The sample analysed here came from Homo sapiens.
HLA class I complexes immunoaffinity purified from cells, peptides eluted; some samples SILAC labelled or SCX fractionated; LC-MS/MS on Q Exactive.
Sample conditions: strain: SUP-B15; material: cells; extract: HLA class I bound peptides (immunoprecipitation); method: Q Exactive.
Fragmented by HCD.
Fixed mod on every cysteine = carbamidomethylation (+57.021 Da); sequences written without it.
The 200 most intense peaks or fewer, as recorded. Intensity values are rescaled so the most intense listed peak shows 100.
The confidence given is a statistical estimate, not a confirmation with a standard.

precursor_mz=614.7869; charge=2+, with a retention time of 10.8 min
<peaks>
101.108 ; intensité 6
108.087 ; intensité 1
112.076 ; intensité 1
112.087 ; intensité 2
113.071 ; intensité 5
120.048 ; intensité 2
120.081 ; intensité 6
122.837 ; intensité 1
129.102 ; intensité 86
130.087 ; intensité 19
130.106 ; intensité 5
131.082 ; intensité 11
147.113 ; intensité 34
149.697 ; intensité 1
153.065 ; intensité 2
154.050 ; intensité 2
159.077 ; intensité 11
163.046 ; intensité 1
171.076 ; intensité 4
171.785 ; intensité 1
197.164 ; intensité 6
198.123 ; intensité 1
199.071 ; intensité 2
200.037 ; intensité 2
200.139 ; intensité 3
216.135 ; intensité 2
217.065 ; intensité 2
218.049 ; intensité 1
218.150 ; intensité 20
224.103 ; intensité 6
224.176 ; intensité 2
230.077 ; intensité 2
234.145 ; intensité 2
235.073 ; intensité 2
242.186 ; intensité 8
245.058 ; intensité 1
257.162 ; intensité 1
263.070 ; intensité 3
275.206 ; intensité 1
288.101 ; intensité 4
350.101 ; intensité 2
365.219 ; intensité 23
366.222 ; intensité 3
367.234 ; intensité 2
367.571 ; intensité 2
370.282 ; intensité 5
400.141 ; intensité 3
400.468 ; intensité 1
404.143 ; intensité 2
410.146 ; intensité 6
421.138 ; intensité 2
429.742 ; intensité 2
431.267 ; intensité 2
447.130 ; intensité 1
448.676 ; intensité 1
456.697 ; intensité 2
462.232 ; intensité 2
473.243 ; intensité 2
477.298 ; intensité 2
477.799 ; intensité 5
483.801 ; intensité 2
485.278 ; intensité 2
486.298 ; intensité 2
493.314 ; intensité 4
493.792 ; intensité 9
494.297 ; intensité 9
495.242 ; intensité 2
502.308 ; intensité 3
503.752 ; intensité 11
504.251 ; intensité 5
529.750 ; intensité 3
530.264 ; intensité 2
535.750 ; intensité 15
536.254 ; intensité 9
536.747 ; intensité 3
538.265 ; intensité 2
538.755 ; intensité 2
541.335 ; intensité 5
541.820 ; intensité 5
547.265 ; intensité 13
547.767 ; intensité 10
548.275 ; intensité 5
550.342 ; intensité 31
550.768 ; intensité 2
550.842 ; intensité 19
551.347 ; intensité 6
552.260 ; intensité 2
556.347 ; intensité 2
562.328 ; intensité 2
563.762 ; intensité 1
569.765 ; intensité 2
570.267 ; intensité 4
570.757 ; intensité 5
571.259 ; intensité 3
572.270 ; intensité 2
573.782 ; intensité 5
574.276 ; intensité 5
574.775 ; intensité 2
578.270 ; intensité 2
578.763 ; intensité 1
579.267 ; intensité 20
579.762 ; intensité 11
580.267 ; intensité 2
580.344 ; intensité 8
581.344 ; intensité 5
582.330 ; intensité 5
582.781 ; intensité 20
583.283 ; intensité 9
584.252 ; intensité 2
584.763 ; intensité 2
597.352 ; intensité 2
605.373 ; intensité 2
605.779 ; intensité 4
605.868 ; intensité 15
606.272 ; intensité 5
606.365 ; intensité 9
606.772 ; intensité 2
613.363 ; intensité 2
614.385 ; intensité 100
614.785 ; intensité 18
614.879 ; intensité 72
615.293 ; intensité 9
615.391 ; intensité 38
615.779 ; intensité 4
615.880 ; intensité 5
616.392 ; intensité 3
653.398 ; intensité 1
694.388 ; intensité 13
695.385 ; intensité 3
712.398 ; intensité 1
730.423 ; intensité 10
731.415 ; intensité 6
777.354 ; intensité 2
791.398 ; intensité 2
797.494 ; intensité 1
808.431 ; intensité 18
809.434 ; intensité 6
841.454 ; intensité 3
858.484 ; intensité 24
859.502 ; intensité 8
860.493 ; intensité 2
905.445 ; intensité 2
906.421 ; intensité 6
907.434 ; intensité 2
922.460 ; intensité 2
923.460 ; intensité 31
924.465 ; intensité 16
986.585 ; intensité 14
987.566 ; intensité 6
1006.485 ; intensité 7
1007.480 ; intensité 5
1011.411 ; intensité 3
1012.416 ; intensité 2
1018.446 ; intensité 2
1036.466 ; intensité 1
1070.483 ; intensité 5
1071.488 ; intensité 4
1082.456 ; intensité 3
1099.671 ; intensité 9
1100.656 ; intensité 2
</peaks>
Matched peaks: 147.113 y1; 218.150 y2; 365.219 y3; 493.314 y4; 580.344 y5; 694.388 y6; 808.431 y7; 923.460 y8; 462.232 y8++; 535.750 y9++; 579.267 y10++; 159.077 b2; 421.138 b4; 1011.411 b9; 1082.456 b10; 129.102 y1-H2O; 130.087 y1-NH3; 200.139 y2-H2O; 791.398 y7-NH3; 905.445 y8-H2O; 503.752 y9-CH4SO++; 547.265 y10-CH4SO++; 570.757 y10-NH3++; 288.101 b3-H2O; 131.082 a2; 582.781 precursor-CH4SO++; 605.779 precursor-H2O++; 606.272 precursor-NH3++; 614.785 precursor++; 350.101 internal SM[+15.9949]D; 101.108 imm K; 120.081 imm F; 130.106 y1-H2O isotope; 366.222 y3 isotope; 504.251 y9-CH4SO++ isotope; 536.254 y9++ isotope; 547.767 y10-CH4SO++ isotope; 571.259 y10-NH3++ isotope; 581.344 y5 isotope; 583.283 precursor-CH4SO++ isotope; 606.772 precursor-NH3++ isotope; 615.293 precursor++ isotope; 695.385 y6 isotope; 809.434 y7 isotope; 924.465 y8 isotope; 1012.416 b9 isotope
First choice: ASM[+15.9949]DNNSKFAK, 0.99
Species: Homo sapiens | Observed mass: 1227.559 Da | Order taken from the database: none
Probably co-isolated: KLKQDIARQK [z=2] - 242.186 b2; 370.282 b3; 502.308 y4; 613.363 b5; 615.391 y5; 730.423 y6; 858.484 y7